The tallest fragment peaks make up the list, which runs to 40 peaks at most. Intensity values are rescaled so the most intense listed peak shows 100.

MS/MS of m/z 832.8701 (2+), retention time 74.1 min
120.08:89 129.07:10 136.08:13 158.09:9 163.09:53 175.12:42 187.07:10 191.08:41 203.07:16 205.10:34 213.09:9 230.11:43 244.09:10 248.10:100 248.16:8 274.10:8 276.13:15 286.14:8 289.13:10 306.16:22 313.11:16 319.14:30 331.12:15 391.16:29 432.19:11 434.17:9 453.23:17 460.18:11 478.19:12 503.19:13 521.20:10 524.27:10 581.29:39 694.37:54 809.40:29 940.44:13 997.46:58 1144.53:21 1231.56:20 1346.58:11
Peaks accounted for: 120.08 immonium F, 129.07 internal-GA, 158.09 y1-NH3, 163.09 a1, 175.12 y1, 187.07 internal-AD, 191.08 b1, 203.07 internal-DS, 205.10 internal-FG, 244.09 internal-GAD, 248.10 b2, 274.10 internal-ADS, 276.13 internal-GAF, 286.14 internal-DLG, 289.13 y2-NH3, 306.16 y2, 319.14 b3, 331.12 internal-GADS, 434.17 b4, 453.23 y3, 503.19 b5-H2O, 521.20 b5, 524.27 y4, 581.29 y5, 694.37 y6, 809.40 y7, 940.44 y8, 997.46 y9, 1144.53 y10, 1231.56 y11, 1346.58 y12
Proposed peptides:
  (carb)-FGADSFGMDLGAFMR: good
Modifications: carbamylation on the N-terminus
Formula: C73H105N19O22S2
Precursor mass error: +8.0 ppm
Cleavages seen: 14 of 14
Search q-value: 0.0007
Neutral mass: 1663.726 Da
Residues the ladder does not order: none

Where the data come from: The proteins were cleaved with trypsin. For these measurements the instrument was Q Exactive and fragmentation was done by HCD.